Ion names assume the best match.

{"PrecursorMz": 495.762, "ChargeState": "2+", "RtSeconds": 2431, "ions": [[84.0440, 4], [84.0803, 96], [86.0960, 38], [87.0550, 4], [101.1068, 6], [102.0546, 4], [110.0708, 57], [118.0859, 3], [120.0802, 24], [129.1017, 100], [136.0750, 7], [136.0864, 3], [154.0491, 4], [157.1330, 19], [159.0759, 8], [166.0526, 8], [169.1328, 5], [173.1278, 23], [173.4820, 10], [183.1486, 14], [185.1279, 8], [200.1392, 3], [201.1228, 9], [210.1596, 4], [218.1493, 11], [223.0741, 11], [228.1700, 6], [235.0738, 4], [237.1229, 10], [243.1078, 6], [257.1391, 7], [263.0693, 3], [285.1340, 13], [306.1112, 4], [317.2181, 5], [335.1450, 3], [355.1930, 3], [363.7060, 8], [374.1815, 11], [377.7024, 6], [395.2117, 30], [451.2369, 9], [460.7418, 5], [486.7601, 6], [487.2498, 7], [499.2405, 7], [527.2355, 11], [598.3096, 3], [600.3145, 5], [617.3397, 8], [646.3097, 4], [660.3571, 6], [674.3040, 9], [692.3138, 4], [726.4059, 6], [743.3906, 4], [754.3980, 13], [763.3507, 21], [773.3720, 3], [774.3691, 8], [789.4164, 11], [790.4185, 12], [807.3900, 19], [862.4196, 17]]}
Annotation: imm(K-17) at 84.0803, imm(N) at 87.0550, a1 at 101.1068, imm(H) at 110.0708, imm(F) at 120.0802, b2-18 at 210.1596, b2 at 228.1700, y2 at 237.1229, int. AGN at 243.1078, y3 at 374.1815, b7^2 at 377.7024, b8^2 at 451.2369, p-18^2 at 486.7601, p-17^2 at 487.2498, b6-17 at 600.3145, b6 at 617.3397, y6 at 692.3138, a7 at 726.4059, b7 at 754.3980, y7 at 763.3507, y8 at 862.4196
Match: KVAGNFHFA (very strong, 99%)
Modified residues: none; Formula: C47H67N13O11; Intensity explained: 40%; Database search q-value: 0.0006; Source protein: Endoplasmic reticulum-Golgi intermediate compartment protein 3 (ERGIC3, Q9Y282); Position in protein: 209-217; Order taken from the database: G4-F6

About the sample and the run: Species: Homo sapiens. Experimental condition: run type: fraction series; strain: SK-N-MC expressing HLA-A*02:01; material: cells; health: Ewing sarcoma; treatment: interferon gamma; dose: 100 IU/mL; time: 24 h; extract: HLA class I peptides (bb7.2 immunoprecipitation); fraction: 8. There was no protease digestion in this experiment. Mass spectrometer: Orbitrap Fusion. Fragmentation method: HCD.